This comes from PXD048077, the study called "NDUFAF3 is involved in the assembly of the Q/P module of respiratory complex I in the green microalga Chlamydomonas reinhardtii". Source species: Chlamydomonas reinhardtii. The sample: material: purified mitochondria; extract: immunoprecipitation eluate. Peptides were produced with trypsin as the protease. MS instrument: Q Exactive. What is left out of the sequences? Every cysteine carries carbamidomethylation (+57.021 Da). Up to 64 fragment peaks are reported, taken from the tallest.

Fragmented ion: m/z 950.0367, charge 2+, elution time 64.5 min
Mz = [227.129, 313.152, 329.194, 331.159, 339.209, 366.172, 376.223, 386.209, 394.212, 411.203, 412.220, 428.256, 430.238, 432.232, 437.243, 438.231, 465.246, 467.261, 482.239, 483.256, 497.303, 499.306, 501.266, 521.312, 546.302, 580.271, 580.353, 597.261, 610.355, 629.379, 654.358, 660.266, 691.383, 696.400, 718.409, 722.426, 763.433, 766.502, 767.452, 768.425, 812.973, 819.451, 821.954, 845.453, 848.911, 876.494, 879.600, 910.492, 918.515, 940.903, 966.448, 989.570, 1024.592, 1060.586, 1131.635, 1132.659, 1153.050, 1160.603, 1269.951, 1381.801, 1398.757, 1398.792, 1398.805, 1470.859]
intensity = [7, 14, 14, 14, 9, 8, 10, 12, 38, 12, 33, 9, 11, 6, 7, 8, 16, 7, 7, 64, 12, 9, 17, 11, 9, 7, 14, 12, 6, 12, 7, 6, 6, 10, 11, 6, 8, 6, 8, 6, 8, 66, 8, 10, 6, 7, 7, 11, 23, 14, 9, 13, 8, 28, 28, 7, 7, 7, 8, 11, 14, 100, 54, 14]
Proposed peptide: ASVATAPGLAAAVGSSVLATGK
Posterior probability: 0.90
Mods: none
Molecular formula: C82H143N23O28
Matched intensity: 45%
Protein: Uncharacterized protein (CHLRE_12g509750v5, A8IKI9)
Protein's organism: Chlamydomonas reinhardtii
Precursor neutral mass: 1898.059 Da
Peak annotations:
  1398.792 y16
  819.451 y9
  483.256 b6-H2O
  412.220 b5-H2O
  1060.586 y12
  1131.635 y13
  918.515 y10
  501.266 b6
  331.159 int. VGSS
  989.570 y11
  910.492 b11
  430.238 b5
  376.223 y4
  768.425 b9
  691.383 y16-NH3++